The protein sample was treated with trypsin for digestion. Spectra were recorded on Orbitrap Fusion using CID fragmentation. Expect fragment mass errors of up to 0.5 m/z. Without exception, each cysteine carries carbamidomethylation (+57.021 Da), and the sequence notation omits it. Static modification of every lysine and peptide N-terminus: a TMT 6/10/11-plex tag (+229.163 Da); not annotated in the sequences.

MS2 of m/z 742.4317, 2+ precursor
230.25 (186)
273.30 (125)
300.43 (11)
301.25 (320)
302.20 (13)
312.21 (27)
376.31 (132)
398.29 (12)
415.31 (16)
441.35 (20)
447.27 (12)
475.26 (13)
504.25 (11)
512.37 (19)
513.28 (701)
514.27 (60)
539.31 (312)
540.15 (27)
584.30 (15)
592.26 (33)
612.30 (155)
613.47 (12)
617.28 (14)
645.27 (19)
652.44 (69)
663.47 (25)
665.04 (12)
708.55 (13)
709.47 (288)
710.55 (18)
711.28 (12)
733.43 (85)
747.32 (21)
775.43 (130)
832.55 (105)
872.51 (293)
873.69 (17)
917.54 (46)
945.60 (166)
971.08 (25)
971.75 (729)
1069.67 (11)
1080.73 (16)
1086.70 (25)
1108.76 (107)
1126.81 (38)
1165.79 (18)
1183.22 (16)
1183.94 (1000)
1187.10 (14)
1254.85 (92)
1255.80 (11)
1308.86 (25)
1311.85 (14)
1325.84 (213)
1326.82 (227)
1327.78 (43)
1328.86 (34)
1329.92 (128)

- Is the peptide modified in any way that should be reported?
  Modifications to report: none.

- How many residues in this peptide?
  It has 9 residues.

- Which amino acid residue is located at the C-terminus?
  Lysine, written K.

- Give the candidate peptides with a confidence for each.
  APDVYGIYK
Posterior probability: 99%
Alternative assignments: none close

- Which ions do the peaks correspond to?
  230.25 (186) [?]
273.30 (125) [a1+]
300.43 (11) [?]
301.25 (320) [b1+]
302.20 (13) [?]
312.21 (27) [?]
376.31 (132) [y1+]
398.29 (12) [?]
415.31 (16) [?]
441.35 (20) [?]
447.27 (12) [?]
475.26 (13) [?]
504.25 (11) [?]
512.37 (19) [?]
513.28 (701) [b3+]
514.27 (60) [b3+ M+1]
539.31 (312) [y2+]
540.15 (27) [y2+ M+1]
584.30 (15) [?]
592.26 (33) [y8++]
612.30 (155) [b4+]
613.47 (12) [b4+ M+1]
617.28 (14) [?]
645.27 (19) [?]
652.44 (69) [y3+]
663.47 (25) [?]
665.04 (12) [?]
708.55 (13) [?]
709.47 (288) [y4+]
710.55 (18) [y4+ M+1]
711.28 (12) [?]
733.43 (85) [parent-H2O++]
747.32 (21) [?]
775.43 (130) [b5+]
832.55 (105) [b6+]
872.51 (293) [y5+]
873.69 (17) [y5+ M+1]
917.54 (46) [a7+]
945.60 (166) [b7+]
971.08 (25) [?]
971.75 (729) [y6+]
1069.67 (11) [?]
1080.73 (16) [?]
1086.70 (25) [y7+]
1108.76 (107) [b8+]
1126.81 (38) [?]
1165.79 (18) [?]
1183.22 (16) [?]
1183.94 (1000) [?]
1187.10 (14) [?]
1254.85 (92) [?]
1255.80 (11) [?]
1308.86 (25) [?]
1311.85 (14) [?]
1325.84 (213) [?]
1326.82 (227) [?]
1327.78 (43) [?]
1328.86 (34) [?]
1329.92 (128) [?]

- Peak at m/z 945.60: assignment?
  The peak at m/z 945.60 belongs to b7+, i.e. the first 7 residues (APDVYGI), charge 1+.

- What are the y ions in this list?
  y1, y2, y3, y4, y5, y6, y7 and y8.